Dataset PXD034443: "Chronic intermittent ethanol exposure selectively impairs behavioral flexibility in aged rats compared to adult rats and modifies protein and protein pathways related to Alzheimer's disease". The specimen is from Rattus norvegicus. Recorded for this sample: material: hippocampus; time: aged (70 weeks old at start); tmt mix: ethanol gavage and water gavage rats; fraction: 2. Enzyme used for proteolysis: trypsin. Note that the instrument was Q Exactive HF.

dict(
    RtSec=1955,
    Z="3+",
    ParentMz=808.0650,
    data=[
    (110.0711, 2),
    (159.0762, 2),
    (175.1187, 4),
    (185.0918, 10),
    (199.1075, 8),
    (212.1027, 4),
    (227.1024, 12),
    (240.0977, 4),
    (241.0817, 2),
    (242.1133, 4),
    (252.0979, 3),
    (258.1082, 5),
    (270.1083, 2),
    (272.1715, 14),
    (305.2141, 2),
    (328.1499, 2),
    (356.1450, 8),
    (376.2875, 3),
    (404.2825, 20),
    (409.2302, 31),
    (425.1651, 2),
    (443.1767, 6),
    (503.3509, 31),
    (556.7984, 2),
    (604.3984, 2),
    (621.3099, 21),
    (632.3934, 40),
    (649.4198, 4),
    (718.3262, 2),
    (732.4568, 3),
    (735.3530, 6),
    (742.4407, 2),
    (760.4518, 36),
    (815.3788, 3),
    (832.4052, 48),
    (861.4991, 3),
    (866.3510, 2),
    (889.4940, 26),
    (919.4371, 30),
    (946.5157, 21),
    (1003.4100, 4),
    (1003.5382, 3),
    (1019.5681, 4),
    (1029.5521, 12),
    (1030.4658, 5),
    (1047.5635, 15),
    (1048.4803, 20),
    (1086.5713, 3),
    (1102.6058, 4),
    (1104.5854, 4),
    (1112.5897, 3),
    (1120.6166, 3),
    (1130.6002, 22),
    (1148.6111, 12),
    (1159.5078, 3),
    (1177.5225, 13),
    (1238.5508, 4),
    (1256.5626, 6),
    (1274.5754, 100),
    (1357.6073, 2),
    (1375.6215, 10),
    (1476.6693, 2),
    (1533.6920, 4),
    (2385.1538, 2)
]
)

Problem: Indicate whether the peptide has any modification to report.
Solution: Yes. Modification(s): a TMTpro tag on the N-terminus.

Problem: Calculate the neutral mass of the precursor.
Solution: 2421.173 Da, from (m/z − 1.00728) × 3.

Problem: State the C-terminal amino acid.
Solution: Residue: arginine (R).

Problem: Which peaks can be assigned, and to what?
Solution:
| m/z | ion |
|---|---|
| 1274.5754 | y11 |
| 832.4052 | y7 |
| 632.3934 | b3 |
| 760.4518 | b4 |
| 409.2302 | y3 |
| 503.3509 | b2 |
| 919.4371 | y8 |
| 889.4940 | b5 |
| 1130.6002 | b8-H2O |
| 946.5157 | b6 |
| 621.3099 | y5 |
| 404.2825 | b1 |
| 1048.4803 | y9 |
| 1047.5635 | b7 |
| 272.1715 | y2 |
| 1177.5225 | y10 |
| 1029.5521 | b7-H2O |
| 227.1024 | int(PE) |
| 1148.6111 | b8 |
| 1375.6215 | y12 |
| 185.0918 | int(SP) |
| 356.1450 | int(PEE) |
| 199.1075 | int(TP) |
| 443.1767 | int(PEES) |
| 1256.5626 | y11-H2O |
| 735.3530 | y6 |
| 258.1082 | int(EQ) |
| 1030.4658 | y9-H2O |
| 175.1187 | y1 |
| 212.1027 | int(PN) |
| 1019.5681 | a7 |
| 1533.6920 | y14 |
| 240.0977 | int(EQ-H2O) |
| 1159.5078 | y10-H2O |
| 376.2875 | a1 |
| 732.4568 | a4 |
| 815.3788 | y7-NH3 |
| 861.4991 | a5 |
| 1120.6166 | a8 |
| 1357.6073 | y12-H2O |
| 718.3262 | y6-NH3 |
| 110.0711 | imm(H) |
| 604.3984 | a3 |
| 328.1499 | int(TPE) |
| 159.0762 | int(GT) |
| 742.4407 | b4-H2O |
| 305.2141 | tag ion |
| 1476.6693 | y13 |

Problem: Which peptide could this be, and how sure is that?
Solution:
* [+304.2071]-VVEQEGTTPEESPNPDHPR [99%]

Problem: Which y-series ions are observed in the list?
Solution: y1, y2, y3, y5, y6, y7, y8, y9, y10, y11, y12, y13 and y14.